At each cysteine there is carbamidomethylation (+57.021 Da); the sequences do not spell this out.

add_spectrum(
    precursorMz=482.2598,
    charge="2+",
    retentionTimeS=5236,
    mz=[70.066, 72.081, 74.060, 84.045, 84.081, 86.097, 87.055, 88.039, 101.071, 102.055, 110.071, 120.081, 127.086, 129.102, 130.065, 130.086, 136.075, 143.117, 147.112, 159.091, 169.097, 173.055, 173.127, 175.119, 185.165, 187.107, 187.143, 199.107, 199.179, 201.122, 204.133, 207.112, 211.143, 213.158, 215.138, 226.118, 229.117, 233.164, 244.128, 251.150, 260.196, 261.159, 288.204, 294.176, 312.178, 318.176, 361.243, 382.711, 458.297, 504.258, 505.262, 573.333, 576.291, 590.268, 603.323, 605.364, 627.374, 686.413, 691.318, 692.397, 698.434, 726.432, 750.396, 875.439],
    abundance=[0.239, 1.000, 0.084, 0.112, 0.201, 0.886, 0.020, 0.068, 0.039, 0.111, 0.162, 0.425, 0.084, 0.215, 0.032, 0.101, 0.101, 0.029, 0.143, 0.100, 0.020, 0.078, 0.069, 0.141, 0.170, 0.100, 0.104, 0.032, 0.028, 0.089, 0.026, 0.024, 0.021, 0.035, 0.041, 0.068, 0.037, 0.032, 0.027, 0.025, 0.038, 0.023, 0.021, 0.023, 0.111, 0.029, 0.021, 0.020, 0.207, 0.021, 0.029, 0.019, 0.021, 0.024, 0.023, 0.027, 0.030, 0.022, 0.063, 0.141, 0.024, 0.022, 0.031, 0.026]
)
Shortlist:
#1 DGVSFPTLK [confident, 99%]
Modifications: none
Chemical formula: C44H70N10O14
Calculated mass: 962.5073 Da
Precursor error: -2.3 ppm
Bond coverage: 7 of 8
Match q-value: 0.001
Annotated peaks: 70.066 (Imm-P), 72.081 (Imm-V), 74.060 (Imm-T), 84.081 (Imm-K-NH3), 86.097 (Imm-L/I), 88.039 (a1), 120.081 (Imm-F), 129.102 (y1-H2O), 130.086 (y1-NH3), 147.112 (y1), 169.097 (int VS-H2O), 173.055 (b2), 187.107 (int VS), 187.143 (int TL-CO), 199.107 (int PT), 215.138 (int TL), 244.128 (a3), 260.196 (y2), 361.243 (y3), 458.297 (y4), 605.364 (y5), 692.397 (y6)
Apparently also in the isolation window: VLFVWNGK/2 at m/z 481.78, with 204.133 (y2), 213.158 (b2), 318.176 (y3), 504.258 (y4), 603.323 (y5), 750.396 (y6)

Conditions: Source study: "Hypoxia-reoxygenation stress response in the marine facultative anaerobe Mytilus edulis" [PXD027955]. The sample analysed here came from Mytilus edulis. The sample: material: digestive gland mitochondria; extract: phosphoprotein enrichment; treatment: normoxic control. enzyme=trypsin. Instrument used: Q Exactive.